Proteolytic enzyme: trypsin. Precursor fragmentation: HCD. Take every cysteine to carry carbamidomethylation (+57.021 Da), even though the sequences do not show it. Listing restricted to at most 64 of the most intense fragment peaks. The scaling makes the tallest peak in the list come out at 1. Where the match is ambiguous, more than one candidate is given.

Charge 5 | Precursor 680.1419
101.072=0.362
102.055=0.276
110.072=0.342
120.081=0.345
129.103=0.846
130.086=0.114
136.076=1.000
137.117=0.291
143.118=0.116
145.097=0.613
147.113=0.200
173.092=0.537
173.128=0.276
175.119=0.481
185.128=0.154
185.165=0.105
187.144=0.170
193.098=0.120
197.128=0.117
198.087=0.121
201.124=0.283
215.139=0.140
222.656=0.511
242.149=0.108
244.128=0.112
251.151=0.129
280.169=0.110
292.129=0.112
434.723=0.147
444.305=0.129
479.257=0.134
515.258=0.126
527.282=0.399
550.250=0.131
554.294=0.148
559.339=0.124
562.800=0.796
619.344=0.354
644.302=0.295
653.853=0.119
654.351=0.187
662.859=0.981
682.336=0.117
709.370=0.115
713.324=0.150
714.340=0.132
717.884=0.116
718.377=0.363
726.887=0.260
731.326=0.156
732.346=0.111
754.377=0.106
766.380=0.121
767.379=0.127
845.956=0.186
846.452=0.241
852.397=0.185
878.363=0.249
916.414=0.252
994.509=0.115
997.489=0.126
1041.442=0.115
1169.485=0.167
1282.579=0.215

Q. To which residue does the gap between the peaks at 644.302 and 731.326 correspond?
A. The gap amounts to 87.024; the matching residue is serine (S) at residue mass 87.032.

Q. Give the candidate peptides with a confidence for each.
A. SRAEAESM[+15.9949]YQIKYEELQSLAGKHGDDLRR (very high)

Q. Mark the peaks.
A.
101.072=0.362 [Imm-Q]
102.055=0.276 [Imm-E]
110.072=0.342 [Imm-H]
120.081=0.345 [?]
129.103=0.846 [?]
130.086=0.114 [?]
136.076=1.000 [Imm-Y]
137.117=0.291 [?]
143.118=0.116 [?]
145.097=0.613 [?]
147.113=0.200 [?]
173.092=0.537 [?]
173.128=0.276 [internal SL-CO]
175.119=0.481 [y1+]
185.128=0.154 [internal LA]
185.165=0.105 [?]
187.144=0.170 [?]
193.098=0.120 [?]
197.128=0.117 [?]
198.087=0.121 [?]
201.124=0.283 [internal SL]
215.139=0.140 [?]
222.656=0.511 [y3++]
242.149=0.108 [internal QI]
244.128=0.112 [?]
251.151=0.129 [?]
280.169=0.110 [y4++]
292.129=0.112 [internal YQ]
434.723=0.147 [y7++]
444.305=0.129 [y3+]
479.257=0.134 [?]
515.258=0.126 [b5+]
527.282=0.399 [y9++]
550.250=0.131 [internal KYEE]
554.294=0.148 [?]
559.339=0.124 [?]
562.800=0.796 [y10++]
619.344=0.354 [y11++]
644.302=0.295 [b6+]
653.853=0.119 [y12-H2O++]
654.351=0.187 [y12-NH3++]
662.859=0.981 [y12++]
682.336=0.117 [?]
709.370=0.115 [?]
713.324=0.150 [b7-H2O+]
714.340=0.132 [?]
717.884=0.116 [y13-H2O++]
718.377=0.363 [y13-NH3++]
726.887=0.260 [y13++]
731.326=0.156 [b7+]
732.346=0.111 [?]
754.377=0.106 [?]
766.380=0.121 [?]
767.379=0.127 [?]
845.956=0.186 [?]
846.452=0.241 [?]
852.397=0.185 [?]
878.363=0.249 [b8+]
916.414=0.252 [b15++]
994.509=0.115 [?]
997.489=0.126 [?]
1041.442=0.115 [b9+]
1169.485=0.167 [b10+]
1282.579=0.215 [b11+]

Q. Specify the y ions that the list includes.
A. y1, y3, y4, y7, y9, y10, y11, y12 and y13.